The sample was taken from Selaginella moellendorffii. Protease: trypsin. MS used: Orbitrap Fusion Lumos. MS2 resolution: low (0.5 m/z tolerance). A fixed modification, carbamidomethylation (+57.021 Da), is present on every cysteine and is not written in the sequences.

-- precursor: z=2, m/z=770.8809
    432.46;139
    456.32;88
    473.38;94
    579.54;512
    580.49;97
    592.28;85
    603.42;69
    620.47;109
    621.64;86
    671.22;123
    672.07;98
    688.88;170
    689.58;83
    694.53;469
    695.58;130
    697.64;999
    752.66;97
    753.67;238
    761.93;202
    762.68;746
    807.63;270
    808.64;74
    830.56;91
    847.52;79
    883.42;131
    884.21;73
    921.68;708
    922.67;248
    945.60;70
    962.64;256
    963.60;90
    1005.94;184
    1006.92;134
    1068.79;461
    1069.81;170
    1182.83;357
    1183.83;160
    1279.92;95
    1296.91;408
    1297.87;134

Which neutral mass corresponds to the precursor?
1539.747 Da, obtained as 2 × (m/z − 1.00728).

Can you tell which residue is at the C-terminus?
Arginine [R].

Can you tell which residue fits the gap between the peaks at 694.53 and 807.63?
The peaks are 113.10 apart, matching leucine or isoleucine (L/I) with residue mass 113.08.

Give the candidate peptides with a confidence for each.
#1 FPNNFNLDFAVSR | near certain, 99%

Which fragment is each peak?
432.46 [y_4]; 456.32 [b_4-NH3]; 473.38 [b_4]; 579.54 [y_5]; 580.49 [y_5 isotope]; 592.28 [y_10++]; 603.42 [b_5-NH3]; 620.47 [b_5]; 694.53 [y_6]; 695.58 [y_6 isotope]; 697.64 [y_12++]; 761.93 [precursor-H2O++]; 807.63 [y_7]; 808.64 [y_7 isotope]; 830.56 [b_7-NH3]; 847.52 [b_7]; 921.68 [y_8]; 922.67 [y_8 isotope]; 945.60 [b_8-NH3]; 962.64 [b_8]; 963.60 [b_8 isotope]; 1068.79 [y_9]; 1069.81 [y_9 isotope]; 1182.83 [y_10]; 1183.83 [y_10 isotope]; 1296.91 [y_11]; 1297.87 [y_11 isotope]

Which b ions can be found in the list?
b4, b5, b7 and b8.